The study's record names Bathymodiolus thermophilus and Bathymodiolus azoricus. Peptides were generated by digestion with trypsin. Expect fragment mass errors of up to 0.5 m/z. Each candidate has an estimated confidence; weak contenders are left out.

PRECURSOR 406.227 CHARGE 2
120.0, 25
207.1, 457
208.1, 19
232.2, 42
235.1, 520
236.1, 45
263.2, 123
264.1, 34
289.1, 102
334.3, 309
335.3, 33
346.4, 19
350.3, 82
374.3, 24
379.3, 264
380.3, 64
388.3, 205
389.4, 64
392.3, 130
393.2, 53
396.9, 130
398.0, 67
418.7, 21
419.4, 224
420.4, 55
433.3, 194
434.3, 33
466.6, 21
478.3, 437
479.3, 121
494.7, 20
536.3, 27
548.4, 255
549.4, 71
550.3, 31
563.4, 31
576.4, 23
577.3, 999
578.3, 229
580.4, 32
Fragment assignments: {"y5": 577.3, "b2": 235.1, "a2": 207.1, "y4": 478.3, "b3": 334.3, "y3": 379.3, "y5 iso1": 578.3, "b4": 433.3, "y4 iso1": 479.3, "y3 iso1": 380.3, "y2": 232.2, "b4 iso1": 434.3, "b5": 580.4}
Call: SFVVFGR
How sure: highly likely, 95%
Not ruled out: none
Modifications: none; Elemental formula: C39H58N10O9; Intensity explained: 66%; Backbone bonds with an ion: 4 of 6; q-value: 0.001; Measured neutral mass: 810.439 Da; Residues whose order the peaks leave open: S1-F2, G6-R7